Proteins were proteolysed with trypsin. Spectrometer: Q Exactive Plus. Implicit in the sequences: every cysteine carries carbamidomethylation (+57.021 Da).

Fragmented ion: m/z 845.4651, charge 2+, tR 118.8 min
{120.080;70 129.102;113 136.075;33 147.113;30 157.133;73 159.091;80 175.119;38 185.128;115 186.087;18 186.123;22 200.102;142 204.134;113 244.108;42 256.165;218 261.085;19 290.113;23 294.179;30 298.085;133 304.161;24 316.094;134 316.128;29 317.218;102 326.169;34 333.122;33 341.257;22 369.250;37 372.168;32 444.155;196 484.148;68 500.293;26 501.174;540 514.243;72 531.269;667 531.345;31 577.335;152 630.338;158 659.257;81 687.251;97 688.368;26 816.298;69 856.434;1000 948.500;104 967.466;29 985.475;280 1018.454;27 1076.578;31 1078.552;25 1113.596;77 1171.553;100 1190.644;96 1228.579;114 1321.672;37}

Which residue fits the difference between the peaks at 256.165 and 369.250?
Gap: 113.085 | Match: leucine or isoleucine (L/I) | Residue mass: 113.084

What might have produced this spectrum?
ALALMNKLEEPYLGK (near certain)

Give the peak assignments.
147.11 = y1; 204.13 = y2; 317.22 = y3; 577.34 = y5; 948.50 = y8; 1190.64 = y10; 1321.67 = y11; 185.13 = b2; 256.17 = b3; 369.25 = b4; 500.29 = b5; 1113.60 = b10; 129.10 = y1-H2O; 186.12 = y2-H2O; 688.37 = y6-H2O; 157.13 = a2; 341.26 = a4; 136.08 = immonium Y